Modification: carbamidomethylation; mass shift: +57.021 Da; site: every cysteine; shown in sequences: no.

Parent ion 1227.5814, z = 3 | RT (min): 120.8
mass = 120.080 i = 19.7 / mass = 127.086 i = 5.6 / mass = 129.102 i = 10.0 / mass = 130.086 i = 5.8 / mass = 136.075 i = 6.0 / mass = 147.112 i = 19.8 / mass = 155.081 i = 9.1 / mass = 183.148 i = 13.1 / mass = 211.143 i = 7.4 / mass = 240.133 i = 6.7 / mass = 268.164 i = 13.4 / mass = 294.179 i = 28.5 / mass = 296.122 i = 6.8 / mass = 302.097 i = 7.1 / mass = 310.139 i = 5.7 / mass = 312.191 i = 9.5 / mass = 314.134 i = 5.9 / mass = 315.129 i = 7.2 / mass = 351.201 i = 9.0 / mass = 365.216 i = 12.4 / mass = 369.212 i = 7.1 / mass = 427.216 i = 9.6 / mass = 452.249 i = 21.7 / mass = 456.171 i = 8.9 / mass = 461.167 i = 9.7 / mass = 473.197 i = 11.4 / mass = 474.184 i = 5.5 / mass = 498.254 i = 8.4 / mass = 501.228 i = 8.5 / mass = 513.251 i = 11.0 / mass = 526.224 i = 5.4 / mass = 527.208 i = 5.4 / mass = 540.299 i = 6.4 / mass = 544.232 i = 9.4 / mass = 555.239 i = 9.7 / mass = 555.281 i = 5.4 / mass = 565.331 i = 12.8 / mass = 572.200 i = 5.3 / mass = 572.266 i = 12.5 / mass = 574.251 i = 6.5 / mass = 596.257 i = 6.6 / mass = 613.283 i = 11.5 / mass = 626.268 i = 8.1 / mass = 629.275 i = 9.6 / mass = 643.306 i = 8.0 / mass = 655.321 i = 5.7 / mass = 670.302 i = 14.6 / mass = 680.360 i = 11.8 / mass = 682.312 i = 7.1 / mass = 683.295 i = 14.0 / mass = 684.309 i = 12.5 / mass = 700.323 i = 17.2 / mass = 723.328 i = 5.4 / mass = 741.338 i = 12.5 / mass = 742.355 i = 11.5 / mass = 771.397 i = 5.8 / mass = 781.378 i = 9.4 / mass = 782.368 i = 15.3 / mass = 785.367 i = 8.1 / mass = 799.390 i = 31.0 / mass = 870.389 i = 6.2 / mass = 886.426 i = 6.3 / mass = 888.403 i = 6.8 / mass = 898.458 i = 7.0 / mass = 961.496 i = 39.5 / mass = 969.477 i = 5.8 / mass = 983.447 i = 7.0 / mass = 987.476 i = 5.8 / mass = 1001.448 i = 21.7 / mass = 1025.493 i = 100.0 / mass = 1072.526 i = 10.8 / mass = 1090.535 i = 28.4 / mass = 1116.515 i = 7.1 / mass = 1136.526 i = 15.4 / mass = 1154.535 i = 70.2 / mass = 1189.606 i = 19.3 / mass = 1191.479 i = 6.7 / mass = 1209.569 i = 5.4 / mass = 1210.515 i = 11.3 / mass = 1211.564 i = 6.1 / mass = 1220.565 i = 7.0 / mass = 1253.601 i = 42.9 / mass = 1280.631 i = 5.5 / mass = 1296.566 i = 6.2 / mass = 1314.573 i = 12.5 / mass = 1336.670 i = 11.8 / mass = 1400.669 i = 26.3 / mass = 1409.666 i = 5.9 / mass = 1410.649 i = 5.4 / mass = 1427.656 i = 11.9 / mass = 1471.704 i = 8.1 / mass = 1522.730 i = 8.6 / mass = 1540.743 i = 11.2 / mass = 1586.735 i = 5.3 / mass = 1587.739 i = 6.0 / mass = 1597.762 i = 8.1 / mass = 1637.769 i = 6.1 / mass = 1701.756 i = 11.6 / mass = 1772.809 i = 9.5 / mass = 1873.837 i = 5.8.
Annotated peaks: 147.112: y(1); 294.179: y(2); 365.216: y(3); 452.249: y(4); 565.331: y(5); 680.360: y(6); 1025.493: y(9); 513.251: y(9)^2+; 1154.535: y(10); 1253.601: y(11); 1400.669: y(12); 1471.704: y(13); 1586.735: y(14); 1701.756: y(15); 1772.809: y(16); 1873.837: y(17); 501.228: b(5); 572.266: b(6); 643.306: b(7); 700.323: b(8); 799.390: b(9); 886.426: b(10); 1001.448: b(11); 1314.573: b(14); 1427.656: b(15); 1540.743: b(16); 1597.762: b(17); 129.102: y(1)-H2O; 130.086: y(1)-NH3; 961.496: y(9)-CH4SO; 1090.535: y(10)-CH4SO; 1136.526: y(10)-H2O; 1189.606: y(11)-CH4SO; 1336.670: y(12)-CH4SO; 1637.769: y(15)-CH4SO; 240.133: b(3)-H2O; 555.239: b(6)-NH3; 626.268: b(7)-NH3; 682.312: b(8)-H2O; 683.295: b(8)-NH3; 781.378: b(9)-H2O; 782.368: b(9)-NH3; 983.447: b(11)-H2O; 1296.566: b(14)-H2O; 1522.730: b(16)-H2O; 771.397: a(9); 127.086: int. GP-CO; 155.081: int. GP; 183.148: int. PL-CO; 211.143: int. PL; 268.164: int. LGP; 296.122: int. PSE-H2O; 302.097: int. ADD; 312.191: int. PLT; 314.134: int. PSE; 315.129: int. AEN; 369.212: int. GPLT; 427.216: int. PSEI; 461.167: int. PTM[Oxidation]D; 498.254: int. PLTAD; 540.299: int. PSEIL; 574.251: int. PTM[Oxidation]DL; 613.283: int. PLTADD; 120.080: imm F; 1587.739: y(14) 13C
Top hit: VSAENAAGVSDPSEILGPLTADDAFVEPTM[Oxidation]DLSAFK
Confidence in the match: 99%
Precursor mass error: -6.2 ppm
Cleavages seen: 26 of 35
Organism: Mus musculus
Precursor neutral mass: 3679.722 Da
Residues the ladder does not order: V1-N5, P12-E14, P18-L19, P28-M30

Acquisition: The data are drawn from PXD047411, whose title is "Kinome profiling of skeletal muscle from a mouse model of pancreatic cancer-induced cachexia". Sample organism: Mus musculus. The sample: strain: C57BL/6J; material: quadriceps muscle; extract: multiplexed kinase inhibitor bead enrichment. Proteins were subjected to digestion with trypsin. The spectra come from Q Exactive HF, and fragmentation was by HCD.